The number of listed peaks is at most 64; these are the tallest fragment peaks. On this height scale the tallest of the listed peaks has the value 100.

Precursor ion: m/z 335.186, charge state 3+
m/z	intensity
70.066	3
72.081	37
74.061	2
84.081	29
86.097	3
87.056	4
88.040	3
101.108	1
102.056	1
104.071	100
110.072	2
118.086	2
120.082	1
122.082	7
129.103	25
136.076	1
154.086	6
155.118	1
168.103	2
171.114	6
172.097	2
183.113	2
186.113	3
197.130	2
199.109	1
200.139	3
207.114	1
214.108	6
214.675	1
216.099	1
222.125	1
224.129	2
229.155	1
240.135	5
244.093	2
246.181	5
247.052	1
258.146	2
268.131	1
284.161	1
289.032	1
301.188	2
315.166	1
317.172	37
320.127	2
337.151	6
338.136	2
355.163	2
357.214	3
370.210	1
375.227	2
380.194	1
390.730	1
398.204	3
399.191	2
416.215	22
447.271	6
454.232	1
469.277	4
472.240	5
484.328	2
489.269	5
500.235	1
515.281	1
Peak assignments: [(118.086, "y1 +V"), (246.181, "y2 +K"), (375.227, "y3 +E"), (489.269, "y4 +N"), (200.139, "b2 +KA"), (301.188, "b3 +T"), (416.215, "b4 +D"), (515.281, "b5 +V"), (258.146, "b5(2+)"), (315.166, "b6(2+) +N"), (229.155, "y2-NH3"), (357.214, "y3-H2O"), (472.240, "y4-NH3"), (183.113, "b2-NH3"), (284.161, "b3-NH3"), (398.204, "b4-H2O"), (399.191, "b4-NH3"), (101.108, "a1"), (72.081, "immonium V"), (74.061, "immonium T"), (84.081, "immonium K-NH3"), (87.056, "immonium N"), (88.040, "immonium D"), (102.056, "immonium E")]
What it could be: {"KATDVNEKV": "99%"}
Mods: none
Explained intensity: 35%
Bonds covered: 7 of 8
Stretches of unproven order: K1-A2

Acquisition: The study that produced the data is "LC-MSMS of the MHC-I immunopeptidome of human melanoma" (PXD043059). Organism(s): Homo sapiens. Experimental condition: extract: MHC class I immunoprecipitated peptides. The peptides under study were measured in the absence of a protease digestion step. The instrument was orbitrap.